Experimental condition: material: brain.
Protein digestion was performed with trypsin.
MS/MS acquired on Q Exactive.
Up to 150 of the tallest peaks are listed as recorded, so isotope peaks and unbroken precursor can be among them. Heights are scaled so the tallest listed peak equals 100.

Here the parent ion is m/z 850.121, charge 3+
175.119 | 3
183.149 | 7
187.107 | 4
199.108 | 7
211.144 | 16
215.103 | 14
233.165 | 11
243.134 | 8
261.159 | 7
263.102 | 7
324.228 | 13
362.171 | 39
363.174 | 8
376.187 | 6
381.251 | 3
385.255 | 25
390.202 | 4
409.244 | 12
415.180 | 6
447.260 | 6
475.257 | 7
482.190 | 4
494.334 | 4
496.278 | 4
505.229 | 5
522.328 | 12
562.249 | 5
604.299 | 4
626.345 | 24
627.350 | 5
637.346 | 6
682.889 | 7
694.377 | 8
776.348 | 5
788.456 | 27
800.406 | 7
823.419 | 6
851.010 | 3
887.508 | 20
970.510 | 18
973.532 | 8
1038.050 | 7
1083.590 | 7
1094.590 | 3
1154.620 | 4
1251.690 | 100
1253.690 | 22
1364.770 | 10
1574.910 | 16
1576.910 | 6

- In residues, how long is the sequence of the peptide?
  The peptide is 23 residues long.

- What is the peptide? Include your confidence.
  VN[Deamidated]FLEGDPTPLLPALGLYHDPLR - probable, 95%

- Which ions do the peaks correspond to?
  175.119,y1
183.149,PL-CO internal
187.107,a2
199.108,PT internal
211.144,PL internal
215.103,b2
233.165,FL-CO internal
243.134,LE internal
261.159,FL internal
263.102,N[Deamidated]F internal
324.228,PLL internal
362.171,b3
363.174,b3 13C
376.187,N[Deamidated]FL internal
385.255,y3
390.202,FLE internal
409.244,PTPL internal
415.180,LEGD internal
447.260,a4
475.257,b4
505.229,N[Deamidated]FLE internal
522.328,PTPLL internal
604.299,b5
626.345,y11^2+
637.346,y5
682.889,y12^2+
776.348,b7
800.406,y6
970.510,y8
1083.590,y9
1154.620,y10
1251.690,y11
1364.770,y12
1574.910,y14

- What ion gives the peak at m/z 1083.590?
  The m/z 1083.590 peak is y9, meaning the last 9 residues (LGLYHDPLR), charge 1+.

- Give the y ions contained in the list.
  y1, y3, y5, y6, y8, y9, y10, y11, y12 and y14.

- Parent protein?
  Potassium voltage-gated channel subfamily B member 1 (Kcnb1, Q03717), residues 673 to 695.

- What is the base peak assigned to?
  m/z 1251.690, ion y11, the last 11 residues (PALGLYHDPLR), charge 1+.